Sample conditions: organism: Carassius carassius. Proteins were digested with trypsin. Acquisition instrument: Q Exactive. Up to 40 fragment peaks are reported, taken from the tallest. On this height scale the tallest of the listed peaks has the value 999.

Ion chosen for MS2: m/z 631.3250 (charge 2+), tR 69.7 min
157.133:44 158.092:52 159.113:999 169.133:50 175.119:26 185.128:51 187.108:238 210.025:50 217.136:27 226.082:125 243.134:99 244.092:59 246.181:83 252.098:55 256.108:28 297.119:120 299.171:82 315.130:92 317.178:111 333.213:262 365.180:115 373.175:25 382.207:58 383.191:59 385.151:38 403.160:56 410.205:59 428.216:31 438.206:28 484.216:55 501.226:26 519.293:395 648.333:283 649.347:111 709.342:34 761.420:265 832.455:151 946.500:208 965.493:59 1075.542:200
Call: SVENAIEWSVK
Match probability: 0.99
Calculated monoisotopic mass: 1260.6350 Da
Share of listed intensity explained: 80%
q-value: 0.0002
Neutral mass: 1260.635 Da
Residues whose order the peaks leave open: S1-V2, V10-K11
Interpreted peaks: y2 (246.18); y3 (333.21); y4 (519.29); y5 (648.33); y6 (761.42); y7 (832.46); y8 (946.50); y9 (1075.54); b2 (187.11); b5 (501.23); a2 (159.11); int(AI-CO) (157.13); int(AI) (185.13); int(EN-H2O) (226.08); int(IE) (243.13); int(EN) (244.09); int(ENA-H2O) (297.12); int(NAI) (299.17); int(ENA) (315.13); int(EWS-H2O) (385.15); int(EWS) (403.16); int(ENAI) (428.22)